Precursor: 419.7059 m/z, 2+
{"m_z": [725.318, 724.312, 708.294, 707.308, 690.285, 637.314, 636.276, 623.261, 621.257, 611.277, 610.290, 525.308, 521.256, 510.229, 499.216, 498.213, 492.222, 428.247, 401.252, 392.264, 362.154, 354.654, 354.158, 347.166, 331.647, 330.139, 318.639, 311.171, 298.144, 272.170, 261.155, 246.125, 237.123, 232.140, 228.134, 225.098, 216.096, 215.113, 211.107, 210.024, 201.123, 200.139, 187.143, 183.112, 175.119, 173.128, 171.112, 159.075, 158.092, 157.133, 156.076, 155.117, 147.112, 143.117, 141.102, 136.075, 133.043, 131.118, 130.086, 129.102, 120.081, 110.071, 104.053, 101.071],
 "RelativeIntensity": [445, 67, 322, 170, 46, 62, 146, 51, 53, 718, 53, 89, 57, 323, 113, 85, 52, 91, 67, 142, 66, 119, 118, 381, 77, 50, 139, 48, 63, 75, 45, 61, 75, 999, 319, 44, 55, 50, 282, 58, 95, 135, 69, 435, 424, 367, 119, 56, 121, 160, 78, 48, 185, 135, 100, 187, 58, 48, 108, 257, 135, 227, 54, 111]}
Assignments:
  175.119 y(1)
  232.140 y(2)
  347.166 y(3)
  510.229 y(4)
  611.277 y(5)
  725.318 y(6)
  228.134 b(2)
  158.092 y(1)-NH3
  215.113 y(2)-NH3
  330.139 y(3)-NH3
  492.222 y(4)-H2O
  707.308 y(6)-H2O
  708.294 y(6)-NH3
  354.158 y(6)-H2O^2+
  354.654 y(6)-NH3^2+
  211.107 b(2)-NH3
  311.171 b(3)-H2O
  200.139 a(2)
  216.096 int NT
  136.075 Y immonium
Putative peptide: LNTYDGR (confident, 99%)
Calculated monoisotopic mass: 837.3981 Da
Matched intensity: 53%
Specificity: one end was not made by the enzyme
Stretches of unproven order: none

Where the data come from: The sample material stems from Arabidopsis thaliana. The sample: material: anthers; time: flower stage 12-15; genotype: QQS overexpression (35S:QQS-GFP); extract: anti-GFP immunoprecipitation. Proteins were proteolysed with trypsin. Note that the data were acquired on LTQ with HCD fragmentation.